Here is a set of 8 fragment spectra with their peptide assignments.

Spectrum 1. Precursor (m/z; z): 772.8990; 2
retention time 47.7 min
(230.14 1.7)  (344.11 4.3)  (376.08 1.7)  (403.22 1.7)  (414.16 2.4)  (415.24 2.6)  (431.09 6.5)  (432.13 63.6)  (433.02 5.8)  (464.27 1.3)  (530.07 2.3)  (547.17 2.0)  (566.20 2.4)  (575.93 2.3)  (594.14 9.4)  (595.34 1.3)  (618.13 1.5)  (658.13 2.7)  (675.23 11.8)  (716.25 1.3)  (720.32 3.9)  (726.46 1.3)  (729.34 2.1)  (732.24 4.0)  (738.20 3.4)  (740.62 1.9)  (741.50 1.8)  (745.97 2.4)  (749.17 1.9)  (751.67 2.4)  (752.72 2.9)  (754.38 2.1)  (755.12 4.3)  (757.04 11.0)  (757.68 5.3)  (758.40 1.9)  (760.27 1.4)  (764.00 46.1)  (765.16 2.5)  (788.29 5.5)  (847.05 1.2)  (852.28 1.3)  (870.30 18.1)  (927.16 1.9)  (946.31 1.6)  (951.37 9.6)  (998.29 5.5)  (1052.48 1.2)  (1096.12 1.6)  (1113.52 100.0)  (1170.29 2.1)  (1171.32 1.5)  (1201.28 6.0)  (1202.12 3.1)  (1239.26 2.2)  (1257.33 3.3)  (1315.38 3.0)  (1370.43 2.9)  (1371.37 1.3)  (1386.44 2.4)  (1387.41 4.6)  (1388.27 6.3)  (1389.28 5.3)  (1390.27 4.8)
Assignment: [TMT6plex]-NSYYIGADGSLR
Match probability: 99%
Also possible: n/a
Chemical formula: C65[13C]4H106N17[15N]O22 | Taxon: Mus musculus
Peak labels:
b8+	1113.52
y4+	432.13
precursor-H2O++	764.00
b5+	870.30
y7+	675.23
b4+	757.04
y9+	951.37
b3+	594.14
b2+	431.09
y4+ M+1	433.02
y8+	788.29
b7+	998.29
b1+	344.11
b10+	1257.33
b11+	1370.43
y7-NH3+	658.13
a3+	566.20
y5-NH3+	530.07
a4+	729.34
b9+	1170.29
y5+	547.17
b9+ M+1	1171.32
b11+ M+1	1371.37
b5-H2O+	852.28
b3+ M+1	595.34

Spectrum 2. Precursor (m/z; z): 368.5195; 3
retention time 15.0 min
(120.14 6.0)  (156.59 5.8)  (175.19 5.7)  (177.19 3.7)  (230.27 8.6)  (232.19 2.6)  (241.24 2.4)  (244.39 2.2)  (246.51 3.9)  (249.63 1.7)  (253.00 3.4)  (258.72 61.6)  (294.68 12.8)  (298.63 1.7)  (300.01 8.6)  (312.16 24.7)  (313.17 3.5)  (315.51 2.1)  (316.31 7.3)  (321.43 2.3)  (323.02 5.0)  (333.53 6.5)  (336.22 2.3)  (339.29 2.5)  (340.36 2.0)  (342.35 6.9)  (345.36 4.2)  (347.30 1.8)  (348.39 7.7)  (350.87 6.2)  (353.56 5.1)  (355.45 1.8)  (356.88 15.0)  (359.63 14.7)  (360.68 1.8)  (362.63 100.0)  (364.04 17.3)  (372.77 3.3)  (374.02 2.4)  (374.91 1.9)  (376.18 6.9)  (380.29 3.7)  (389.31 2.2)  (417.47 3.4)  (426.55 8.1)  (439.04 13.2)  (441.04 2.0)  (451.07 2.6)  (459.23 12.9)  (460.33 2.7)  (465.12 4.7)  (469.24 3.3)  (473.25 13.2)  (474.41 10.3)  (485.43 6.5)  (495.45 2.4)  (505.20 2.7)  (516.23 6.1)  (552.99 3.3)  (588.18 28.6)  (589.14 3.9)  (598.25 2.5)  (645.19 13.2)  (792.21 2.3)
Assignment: [TMT6plex]-ENDGFHR
Match probability: 99%
Also possible: n/a
Chemical formula: C44[13C]4H71N14[15N]O15 | Taxon: Mus musculus
Peak labels:
precursor-H2O+++	362.63
y4++	258.72
b3+	588.18
y2+	312.16
b2+	473.25
b4+	645.19
y3+	459.23
b3++	294.68
y3++	230.27
y5++	316.31
y4+	516.23
immonium F	120.14
y1+	175.19
b3+ M+1	589.14
y3+ M+1	460.33

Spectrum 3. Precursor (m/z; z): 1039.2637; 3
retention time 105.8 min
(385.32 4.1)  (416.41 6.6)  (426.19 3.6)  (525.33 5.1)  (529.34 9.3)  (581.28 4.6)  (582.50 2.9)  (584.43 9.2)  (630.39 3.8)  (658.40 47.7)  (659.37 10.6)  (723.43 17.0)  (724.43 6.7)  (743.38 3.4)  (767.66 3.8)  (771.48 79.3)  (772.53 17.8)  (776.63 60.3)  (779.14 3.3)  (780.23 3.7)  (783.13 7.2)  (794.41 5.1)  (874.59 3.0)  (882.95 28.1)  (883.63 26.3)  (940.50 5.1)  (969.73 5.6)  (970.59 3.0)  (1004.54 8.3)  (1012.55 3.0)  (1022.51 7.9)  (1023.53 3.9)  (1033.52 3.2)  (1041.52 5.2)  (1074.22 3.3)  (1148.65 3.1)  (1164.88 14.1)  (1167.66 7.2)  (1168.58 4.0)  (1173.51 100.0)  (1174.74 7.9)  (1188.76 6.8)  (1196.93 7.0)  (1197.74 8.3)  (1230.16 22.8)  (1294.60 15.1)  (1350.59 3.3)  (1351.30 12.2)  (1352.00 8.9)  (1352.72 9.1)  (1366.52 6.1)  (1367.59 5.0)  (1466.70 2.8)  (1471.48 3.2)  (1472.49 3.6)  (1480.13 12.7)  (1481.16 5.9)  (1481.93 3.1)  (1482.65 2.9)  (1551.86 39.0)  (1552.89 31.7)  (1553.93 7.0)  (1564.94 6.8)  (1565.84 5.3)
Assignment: [TMT6plex]-SVIEIPTAPVDNVPSAESK[TMT6plex]PQIPIR
Match probability: 99%
Also possible: n/a
Chemical formula: C134[13C]8H237N33[15N]2O42 | Taxon: Mus musculus
Peak labels:
y20++	1173.51
b5+	771.48
y12++	776.63
b4+	658.40
y12+	1551.86
y12+ M+1	1552.89
y14++	882.95
y21++	1230.16
b5+ M+1	772.53
y6+	723.43
y22++	1294.60
b4+ M+1	659.37
b3+	529.34
y8++	584.43
b8-H2O+	1022.51
y8+	1167.66
b13+	1564.94
b13+ M+1	1565.84
y15++	940.50
y3+	385.32
y8+ M+1	1168.58
b8-H2O+ M+1	1023.53
a4+	630.39
y18++	1074.22
b24++	1471.48

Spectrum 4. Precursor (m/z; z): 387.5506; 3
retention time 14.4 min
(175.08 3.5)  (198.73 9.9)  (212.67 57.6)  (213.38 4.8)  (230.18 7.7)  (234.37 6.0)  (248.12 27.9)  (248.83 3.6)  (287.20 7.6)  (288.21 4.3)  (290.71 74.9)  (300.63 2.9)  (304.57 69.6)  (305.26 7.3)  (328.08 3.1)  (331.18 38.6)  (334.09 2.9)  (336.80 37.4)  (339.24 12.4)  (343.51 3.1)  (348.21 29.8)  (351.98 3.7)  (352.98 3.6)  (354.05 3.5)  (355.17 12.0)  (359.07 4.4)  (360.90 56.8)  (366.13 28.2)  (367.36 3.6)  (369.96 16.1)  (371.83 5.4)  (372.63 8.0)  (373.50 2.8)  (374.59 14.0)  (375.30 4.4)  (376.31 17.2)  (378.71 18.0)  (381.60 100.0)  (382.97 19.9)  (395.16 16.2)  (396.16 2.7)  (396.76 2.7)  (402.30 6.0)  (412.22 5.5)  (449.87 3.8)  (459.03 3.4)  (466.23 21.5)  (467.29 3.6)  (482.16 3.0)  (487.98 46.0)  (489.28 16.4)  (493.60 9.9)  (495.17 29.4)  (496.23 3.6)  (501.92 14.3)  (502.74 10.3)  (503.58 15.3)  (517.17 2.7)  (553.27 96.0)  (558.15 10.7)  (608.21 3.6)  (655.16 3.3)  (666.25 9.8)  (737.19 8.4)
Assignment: [TMT6plex]-HGAISSGFR
Match probability: 95%
Also possible: n/a
Chemical formula: C48[13C]4H82N15[15N]O14 | Taxon: Mus musculus
Peak labels:
precursor-H2O+++	381.60
y5+	553.27
b4++	304.57
b2++	212.67
b5++	348.21
b3+	495.17
b3++	248.12
y4+	466.23
b6-H2O++	382.97
a1+ or b5-H2O++	339.24
y6+	666.25
y7+	737.19
b3+ M+1	496.23
y1+	175.08

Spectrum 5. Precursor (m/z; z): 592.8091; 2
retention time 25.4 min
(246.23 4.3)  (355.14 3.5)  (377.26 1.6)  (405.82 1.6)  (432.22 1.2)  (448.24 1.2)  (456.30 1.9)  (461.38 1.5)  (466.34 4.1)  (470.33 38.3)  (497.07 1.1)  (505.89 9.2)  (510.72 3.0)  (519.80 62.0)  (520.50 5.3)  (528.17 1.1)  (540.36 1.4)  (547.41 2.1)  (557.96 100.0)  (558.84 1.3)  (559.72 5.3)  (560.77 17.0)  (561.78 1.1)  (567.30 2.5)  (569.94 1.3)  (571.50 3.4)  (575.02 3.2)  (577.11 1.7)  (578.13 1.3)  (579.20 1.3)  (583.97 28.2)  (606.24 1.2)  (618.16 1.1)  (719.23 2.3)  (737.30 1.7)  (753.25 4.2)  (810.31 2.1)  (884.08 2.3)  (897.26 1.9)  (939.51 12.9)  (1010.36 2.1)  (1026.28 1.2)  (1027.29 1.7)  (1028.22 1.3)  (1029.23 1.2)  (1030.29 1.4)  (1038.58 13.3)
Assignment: [TMT6plex]-VHTGEGEVQ
Match probability: 99%
Also possible: n/a
Chemical formula: C47[13C]4H82N13[15N]O18 | Taxon: Mus musculus
Peak labels:
b8++	519.80
b7++	470.33
precursor-H2O++	583.97
b8+	1038.58
b7+	939.51
y2+	246.23
b5+	753.25
b2+	466.34
b3+	567.30
y7+	719.23
b6+	810.31
a8+	1010.36

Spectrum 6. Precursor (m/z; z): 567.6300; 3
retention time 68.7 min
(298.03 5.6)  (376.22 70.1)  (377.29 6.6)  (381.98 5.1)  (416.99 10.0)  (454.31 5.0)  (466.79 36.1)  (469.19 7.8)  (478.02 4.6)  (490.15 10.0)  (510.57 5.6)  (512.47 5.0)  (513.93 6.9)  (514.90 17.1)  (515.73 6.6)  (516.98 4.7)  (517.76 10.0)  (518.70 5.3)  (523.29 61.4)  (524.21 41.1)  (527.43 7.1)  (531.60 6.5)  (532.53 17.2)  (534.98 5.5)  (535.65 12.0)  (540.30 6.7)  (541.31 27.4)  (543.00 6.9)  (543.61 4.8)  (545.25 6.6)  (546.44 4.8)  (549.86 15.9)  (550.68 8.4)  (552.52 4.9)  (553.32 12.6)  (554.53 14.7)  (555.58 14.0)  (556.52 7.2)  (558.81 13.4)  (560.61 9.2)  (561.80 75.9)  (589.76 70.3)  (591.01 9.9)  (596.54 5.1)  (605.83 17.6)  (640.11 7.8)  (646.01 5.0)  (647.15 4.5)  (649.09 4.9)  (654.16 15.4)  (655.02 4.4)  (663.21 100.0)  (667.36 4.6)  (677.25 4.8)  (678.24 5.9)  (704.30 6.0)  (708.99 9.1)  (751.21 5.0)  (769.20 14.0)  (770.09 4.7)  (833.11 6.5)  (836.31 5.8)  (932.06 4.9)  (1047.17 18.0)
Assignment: [TMT6plex]-NISC[Carbamidomethyl]EVDMFK[TMT6plex]
Match probability: 99%
Also possible: n/a
Chemical formula: C68[13C]8H123N15[15N]2O22S2 | Taxon: Mus musculus
Peak labels:
b9++	663.21
precursor-H2O+++	561.80
b8++	589.76
y1+	376.22
y2+	523.29
b6++	466.79
b7+	1047.17
y3+	654.16
y4+	769.20
y6-H2O++	490.15
b5++	416.99
y1+ M+1	377.29
b5+	833.11
b4+	704.30
y4-H2O+	751.21
y4+ M+1	770.09
y3+ M+1	655.02

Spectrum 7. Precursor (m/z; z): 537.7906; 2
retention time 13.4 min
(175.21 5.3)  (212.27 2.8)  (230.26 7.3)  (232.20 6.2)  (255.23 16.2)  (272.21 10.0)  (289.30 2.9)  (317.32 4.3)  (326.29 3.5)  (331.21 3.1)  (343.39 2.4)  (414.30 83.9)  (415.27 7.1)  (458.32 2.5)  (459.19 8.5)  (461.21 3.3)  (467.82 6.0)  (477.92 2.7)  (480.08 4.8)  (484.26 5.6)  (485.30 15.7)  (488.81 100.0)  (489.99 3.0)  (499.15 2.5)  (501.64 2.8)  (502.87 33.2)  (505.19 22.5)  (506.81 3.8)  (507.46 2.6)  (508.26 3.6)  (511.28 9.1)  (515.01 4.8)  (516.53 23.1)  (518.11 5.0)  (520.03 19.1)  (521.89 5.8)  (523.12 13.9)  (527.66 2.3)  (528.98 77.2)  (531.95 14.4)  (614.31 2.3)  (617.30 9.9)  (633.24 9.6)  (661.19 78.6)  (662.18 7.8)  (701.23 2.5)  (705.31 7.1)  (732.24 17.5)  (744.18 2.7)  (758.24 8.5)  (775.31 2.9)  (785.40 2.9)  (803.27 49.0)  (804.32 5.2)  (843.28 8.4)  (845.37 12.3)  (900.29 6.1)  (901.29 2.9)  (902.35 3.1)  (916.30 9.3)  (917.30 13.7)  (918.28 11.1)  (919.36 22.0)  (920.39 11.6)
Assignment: [TMT6plex]-SGSAEAAPR
Match probability: 99%
Also possible: n/a
Chemical formula: C41[13C]4H76N13[15N]O16 | Taxon: Mus musculus
Peak labels:
y4+	414.30
b5+	661.19
precursor-H2O++	528.98
b7+	803.27
b6+	732.24
y5++ or y2+	272.21
a5+	633.24
y8+	758.24
b5+ M+1	662.18
y4+ M+1	415.27
b8+	900.29
b7+ M+1	804.32
b3+	461.21
a7+	775.31
b8+ M+1	901.29
y7+	701.23
y6+	614.31

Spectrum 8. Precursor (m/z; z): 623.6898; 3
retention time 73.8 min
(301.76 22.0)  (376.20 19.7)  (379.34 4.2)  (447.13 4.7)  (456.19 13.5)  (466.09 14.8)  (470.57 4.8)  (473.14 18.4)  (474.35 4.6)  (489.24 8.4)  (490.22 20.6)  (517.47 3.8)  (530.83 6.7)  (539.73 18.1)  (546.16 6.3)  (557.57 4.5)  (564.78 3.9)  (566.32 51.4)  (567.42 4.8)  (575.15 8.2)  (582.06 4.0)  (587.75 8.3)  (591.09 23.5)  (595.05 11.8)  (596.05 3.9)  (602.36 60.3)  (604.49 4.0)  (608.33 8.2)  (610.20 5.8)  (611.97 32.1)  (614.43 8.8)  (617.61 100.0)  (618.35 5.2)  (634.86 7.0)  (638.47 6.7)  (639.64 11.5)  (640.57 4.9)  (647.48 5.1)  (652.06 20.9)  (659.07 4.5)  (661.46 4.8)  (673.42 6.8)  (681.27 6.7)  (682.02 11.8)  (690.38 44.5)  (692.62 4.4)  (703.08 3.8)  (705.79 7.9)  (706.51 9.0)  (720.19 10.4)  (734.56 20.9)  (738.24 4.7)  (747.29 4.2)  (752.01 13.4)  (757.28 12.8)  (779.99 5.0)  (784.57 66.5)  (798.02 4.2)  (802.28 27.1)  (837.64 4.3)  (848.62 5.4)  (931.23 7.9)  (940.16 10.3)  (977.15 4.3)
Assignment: [TMT6plex]-YC[Carbamidomethyl]VVLLTAETNK[TMT6plex]
Match probability: 99%
Also possible: n/a
Chemical formula: C78[13C]8H143N17[15N]2O24S | Taxon: Mus musculus
Peak labels:
precursor-H2O+++	617.61
b8-H2O++	566.32
b10++	690.38
y3+	591.09
b3+	652.06
y2+	490.22
y1+	376.20
y2-NH3+	473.14
b7++	539.73
b9++	639.64
y4+	720.19
b6++	489.24
b8++	575.15
b11++	747.29

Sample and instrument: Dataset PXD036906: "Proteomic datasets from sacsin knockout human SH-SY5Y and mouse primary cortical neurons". Sample source (organism): Mus musculus. Digestion of the proteins employed trypsin. The technique used to fragment the peptides was CID. Low-resolution MS/MS; allow 0.5 m/z on fragment masses.